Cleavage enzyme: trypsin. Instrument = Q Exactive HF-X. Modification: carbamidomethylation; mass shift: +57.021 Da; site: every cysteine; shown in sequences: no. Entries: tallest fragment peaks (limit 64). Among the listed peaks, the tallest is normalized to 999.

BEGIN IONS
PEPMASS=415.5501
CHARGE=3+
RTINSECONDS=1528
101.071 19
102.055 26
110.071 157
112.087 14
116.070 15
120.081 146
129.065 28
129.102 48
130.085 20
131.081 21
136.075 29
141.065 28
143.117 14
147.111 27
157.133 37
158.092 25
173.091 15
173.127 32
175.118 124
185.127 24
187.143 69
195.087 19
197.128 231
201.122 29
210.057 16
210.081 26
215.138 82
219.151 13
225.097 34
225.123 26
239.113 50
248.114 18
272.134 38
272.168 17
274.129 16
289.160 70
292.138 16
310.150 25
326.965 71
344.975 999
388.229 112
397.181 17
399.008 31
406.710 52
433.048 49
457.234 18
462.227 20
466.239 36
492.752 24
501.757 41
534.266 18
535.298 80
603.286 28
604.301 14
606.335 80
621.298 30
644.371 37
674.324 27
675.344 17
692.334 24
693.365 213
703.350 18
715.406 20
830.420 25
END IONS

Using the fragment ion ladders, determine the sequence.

The precursor ion at m/z 415.5501 carries charge 3+, so its neutral mass is 1243.628 Da.

Here is the y series, read from the C-terminus and starting from water plus a proton (19.018):
y1 175.118: +156.100 = R
y2 289.160: +114.042 = N
y3 388.229: +99.069 = V
y4 535.298: +147.069 = F
y5 606.335: +71.037 = A
y6 693.365: +87.030 = S
y7 830.420: +137.055 = H
From the final y ion to the full peptide (MH+): 414.22 = residues left unassigned

These steps get as far as [414.22]HSAFVNR, leaving the gaps open.

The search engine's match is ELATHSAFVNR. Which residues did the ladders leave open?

414.22: ELAT, 414.211 by calculation
Peptide mass: 1243.631 Da (calculated).

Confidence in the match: 99%
Peak assignments: 175.118 y1 +R; 289.160 y2 +N; 388.229 y3 +V; 535.298 y4 +F; 606.335 y5 +A; 693.365 y6 +S; 830.420 y7 +H; 466.239 y8²⁺ +T; 501.757 y9²⁺ +A; 158.092 y1-NH3; 272.134 y2-NH3; 406.710 y7-H2O²⁺; 457.234 y8-H2O²⁺; 492.752 y9-H2O²⁺; 225.123 b2-H2O; 534.266 b5-H2O; 621.298 b6-H2O; 692.334 b7-H2O; 102.055 a1; 215.138 a2; 292.138 ATH-H2O internal; 310.150 ATH internal; 397.181 ATHS internal; 110.071 H immonium; 112.087 R-NH3 immonium; 120.081 F immonium